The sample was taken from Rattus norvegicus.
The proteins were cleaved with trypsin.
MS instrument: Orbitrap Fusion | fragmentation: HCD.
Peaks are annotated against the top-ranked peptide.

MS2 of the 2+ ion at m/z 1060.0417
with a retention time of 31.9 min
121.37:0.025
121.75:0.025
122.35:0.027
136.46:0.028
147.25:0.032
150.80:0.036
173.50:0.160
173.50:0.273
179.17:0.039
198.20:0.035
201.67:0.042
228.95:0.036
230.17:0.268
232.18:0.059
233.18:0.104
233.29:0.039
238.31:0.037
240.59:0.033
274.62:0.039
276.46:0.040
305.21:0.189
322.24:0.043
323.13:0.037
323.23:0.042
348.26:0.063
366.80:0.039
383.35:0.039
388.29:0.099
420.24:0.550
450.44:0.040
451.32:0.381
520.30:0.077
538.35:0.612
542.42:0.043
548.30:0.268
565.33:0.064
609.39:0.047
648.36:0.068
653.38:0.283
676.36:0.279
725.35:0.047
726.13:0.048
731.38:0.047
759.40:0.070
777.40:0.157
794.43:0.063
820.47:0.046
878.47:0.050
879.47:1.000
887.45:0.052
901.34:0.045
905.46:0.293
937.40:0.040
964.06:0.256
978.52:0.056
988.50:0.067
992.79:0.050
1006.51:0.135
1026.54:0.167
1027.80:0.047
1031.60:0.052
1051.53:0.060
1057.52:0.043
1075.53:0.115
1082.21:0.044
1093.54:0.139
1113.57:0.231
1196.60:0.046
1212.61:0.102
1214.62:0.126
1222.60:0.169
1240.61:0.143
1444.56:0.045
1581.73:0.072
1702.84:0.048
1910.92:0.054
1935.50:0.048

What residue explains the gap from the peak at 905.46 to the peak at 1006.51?
Spacing 101.05 -> threonine (T), residue mass 101.05.

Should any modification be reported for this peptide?
Yes, it carries a TMTpro tag on the N-terminus and a TMTpro tag on K13.

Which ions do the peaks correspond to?
intact tag (305.21) | b1 (420.24) | y1 (451.32) | a2 (520.30) | y2 (538.35) | b2 (548.30) | a3 (648.36) | y3 (653.38) | b3 (676.36) | b4-H2O (759.40) | b4 (777.40) | y5 (879.47) | b5-H2O (887.45) | b5 (905.46) | a6 (978.52) | b6-H2O (988.50) | b6 (1006.51) | y6 (1026.54) | parent-NH3^2+ (1051.53) | b7-H2O (1075.53) | b7 (1093.54) | y7 (1113.57) | y8-H2O (1196.60) | a8 (1212.61) | y8 (1214.62) | b8-H2O (1222.60) | b8 (1240.61) | b11 (1581.73)

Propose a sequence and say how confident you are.
(+304.21)-DQQTQTSFPEDSK(+304.21) (confidence 99%)